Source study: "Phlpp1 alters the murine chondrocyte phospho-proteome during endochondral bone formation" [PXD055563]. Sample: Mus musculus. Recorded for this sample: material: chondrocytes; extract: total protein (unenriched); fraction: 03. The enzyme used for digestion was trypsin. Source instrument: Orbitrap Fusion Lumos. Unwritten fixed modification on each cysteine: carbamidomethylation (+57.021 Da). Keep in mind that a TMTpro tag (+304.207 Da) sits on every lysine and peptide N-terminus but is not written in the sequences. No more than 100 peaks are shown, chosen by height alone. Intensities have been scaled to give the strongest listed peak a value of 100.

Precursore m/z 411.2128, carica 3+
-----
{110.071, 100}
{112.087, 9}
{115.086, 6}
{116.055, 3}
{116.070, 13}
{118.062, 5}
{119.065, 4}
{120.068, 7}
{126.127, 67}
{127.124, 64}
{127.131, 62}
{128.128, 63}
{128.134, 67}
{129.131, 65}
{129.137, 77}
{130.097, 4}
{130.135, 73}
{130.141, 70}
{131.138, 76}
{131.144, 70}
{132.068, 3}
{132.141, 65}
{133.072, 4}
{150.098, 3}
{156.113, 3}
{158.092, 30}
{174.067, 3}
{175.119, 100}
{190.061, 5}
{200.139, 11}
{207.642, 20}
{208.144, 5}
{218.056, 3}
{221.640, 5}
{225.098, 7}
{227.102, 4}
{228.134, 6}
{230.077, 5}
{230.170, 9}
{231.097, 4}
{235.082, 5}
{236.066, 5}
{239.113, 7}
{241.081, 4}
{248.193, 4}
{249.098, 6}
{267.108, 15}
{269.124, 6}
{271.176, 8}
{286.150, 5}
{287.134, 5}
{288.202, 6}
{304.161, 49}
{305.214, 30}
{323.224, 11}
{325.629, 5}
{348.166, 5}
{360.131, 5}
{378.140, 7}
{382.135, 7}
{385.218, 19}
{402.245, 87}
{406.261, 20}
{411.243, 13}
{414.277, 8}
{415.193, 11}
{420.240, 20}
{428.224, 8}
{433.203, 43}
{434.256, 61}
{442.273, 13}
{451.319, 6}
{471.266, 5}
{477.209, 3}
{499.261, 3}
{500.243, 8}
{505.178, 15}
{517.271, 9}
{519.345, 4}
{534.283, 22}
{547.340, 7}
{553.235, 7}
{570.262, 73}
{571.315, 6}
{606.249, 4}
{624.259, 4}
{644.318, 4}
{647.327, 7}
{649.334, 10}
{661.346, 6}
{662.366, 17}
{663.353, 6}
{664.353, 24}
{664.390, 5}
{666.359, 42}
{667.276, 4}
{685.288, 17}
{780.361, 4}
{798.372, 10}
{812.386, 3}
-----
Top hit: ELDHEER
P(correct): 99%
Share of listed intensity explained: 72% | Backbone bonds with an ion: 6 of 6 | Observed mass: 1230.617 Da | Order taken from the database: none
Assigned peaks: 110.071 (immonium H) | 112.087 (immonium R-NH3) | 126.127 (reporter ion) | 127.124 (reporter ion) | 127.131 (reporter ion) | 128.128 (reporter ion) | 128.134 (reporter ion) | 129.131 (reporter ion) | 129.137 (reporter ion) | 130.135 (reporter ion) | 130.141 (reporter ion) | 131.138 (reporter ion) | 131.144 (reporter ion) | 132.141 (reporter ion) | 158.092 (y1-NH3) | 175.119 (y1) | 239.113 (internal HE-CO) | 249.098 (internal HE-H2O) | 267.108 (internal HE) | 286.150 (y2-H2O) | 287.134 (y2-NH3) | 304.161 (y2) | 305.214 (tag ion) | 382.135 (internal DHE) | 406.261 (a1) | 415.193 (y3-H2O) | 433.203 (y3) | 434.256 (b1) | 519.345 (a2) | 547.340 (b2) | 553.235 (y4-NH3) | 570.262 (y4) | 662.366 (b3) | 667.276 (y5-H2O) | 685.288 (y5) | 780.361 (y6-H2O) | 798.372 (y6)